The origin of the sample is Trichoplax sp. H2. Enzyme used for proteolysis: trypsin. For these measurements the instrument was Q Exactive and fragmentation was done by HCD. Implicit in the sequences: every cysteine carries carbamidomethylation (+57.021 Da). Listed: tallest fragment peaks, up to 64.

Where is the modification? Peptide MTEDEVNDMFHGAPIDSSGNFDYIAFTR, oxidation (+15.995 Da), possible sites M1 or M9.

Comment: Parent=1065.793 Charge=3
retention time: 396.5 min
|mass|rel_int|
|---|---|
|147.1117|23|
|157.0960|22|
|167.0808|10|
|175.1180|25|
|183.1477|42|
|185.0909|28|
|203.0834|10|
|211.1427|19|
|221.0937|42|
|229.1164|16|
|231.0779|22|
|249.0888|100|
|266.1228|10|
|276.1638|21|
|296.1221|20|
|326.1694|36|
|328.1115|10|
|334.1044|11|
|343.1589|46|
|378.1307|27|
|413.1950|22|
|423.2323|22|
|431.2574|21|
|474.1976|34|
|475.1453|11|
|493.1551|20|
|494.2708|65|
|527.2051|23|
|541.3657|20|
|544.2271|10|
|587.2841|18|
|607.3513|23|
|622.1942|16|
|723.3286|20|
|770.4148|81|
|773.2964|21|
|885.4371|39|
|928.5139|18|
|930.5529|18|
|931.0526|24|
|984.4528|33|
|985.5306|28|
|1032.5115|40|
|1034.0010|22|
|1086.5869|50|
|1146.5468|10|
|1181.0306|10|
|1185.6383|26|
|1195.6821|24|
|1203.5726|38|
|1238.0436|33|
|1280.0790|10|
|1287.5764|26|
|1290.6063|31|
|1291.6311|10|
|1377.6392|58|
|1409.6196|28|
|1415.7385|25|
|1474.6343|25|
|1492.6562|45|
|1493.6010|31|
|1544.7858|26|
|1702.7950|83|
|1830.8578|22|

M1 is the modified position, so the peptide reads M(ox)TEDEVNDMFHGAPIDSSGNFDYIAFTR. Agreement with b2 at 249.0888, y22²⁺ at 1238.0436 and y25²⁺ at 1409.6196 is found for M1 but not for M9.

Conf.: 0.99
Fragment ions: [(175.12, "y1"), (183.15, "int. PI-CO"), (185.09, "b2-CH4SO"), (211.14, "int. PI"), (221.09, "a2"), (229.12, "int. EV"), (231.08, "b2-H2O"), (249.09, "b2"), (266.12, "int. HGA"), (276.16, "y2"), (326.17, "int. PID"), (343.16, "int. EVN"), (378.13, "b3"), (423.23, "y3"), (475.15, "b4-H2O"), (493.16, "b4"), (494.27, "y4"), (607.35, "y5"), (622.19, "b5"), (770.41, "y6"), (885.44, "y7"), (984.45, "y18²⁺"), (1032.51, "y8"), (1146.55, "y9"), (1181.03, "y21²⁺"), (1203.57, "y10"), (1238.04, "y22²⁺"), (1287.58, "y23²⁺"), (1290.61, "y11"), (1377.64, "y12"), (1409.62, "y25²⁺"), (1474.63, "y13-H2O"), (1492.66, "y13"), (1702.80, "y15"), (1830.86, "y17")]